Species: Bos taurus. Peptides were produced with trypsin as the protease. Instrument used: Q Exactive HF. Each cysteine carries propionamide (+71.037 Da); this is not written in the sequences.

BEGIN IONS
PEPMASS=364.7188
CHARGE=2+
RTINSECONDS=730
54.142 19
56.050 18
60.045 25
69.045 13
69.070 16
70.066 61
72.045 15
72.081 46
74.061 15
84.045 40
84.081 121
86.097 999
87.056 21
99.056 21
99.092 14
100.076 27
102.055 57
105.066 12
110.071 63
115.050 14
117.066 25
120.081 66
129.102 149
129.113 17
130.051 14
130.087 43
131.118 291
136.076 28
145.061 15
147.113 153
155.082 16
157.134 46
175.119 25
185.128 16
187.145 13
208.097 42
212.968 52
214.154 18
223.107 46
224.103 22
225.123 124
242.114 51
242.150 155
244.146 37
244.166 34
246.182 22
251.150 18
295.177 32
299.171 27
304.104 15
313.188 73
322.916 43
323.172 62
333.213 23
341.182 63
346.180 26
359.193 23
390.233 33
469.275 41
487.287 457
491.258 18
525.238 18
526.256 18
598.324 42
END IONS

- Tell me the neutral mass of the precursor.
  First m/z − 1.00728, then × 2: 727.423 Da.

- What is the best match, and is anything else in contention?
  LQPGSVK
Match probability: 0.98

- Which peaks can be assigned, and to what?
  147.113 y1, 246.182 y2, 333.213 y3, 390.233 y4, 487.287 y5, 244.146 y5++, 242.150 b2, 129.102 y1-H2O, 130.087 y1-NH3, 469.275 y5-H2O, 598.324 y6-NH3, 299.171 y6-H2O++, 225.123 b2-NH3, 214.154 a2, 117.066 int(GS-CO), 145.061 int(GS), 155.082 int(PG), 224.103 int(PGS-H2O), 242.114 int(PGS), 341.182 int(PGSV), 60.045 immonium S, 70.066 immonium P, 72.081 immonium V, 84.045 immonium Q-NH3, 84.081 immonium K-NH3, 86.097 immonium L/I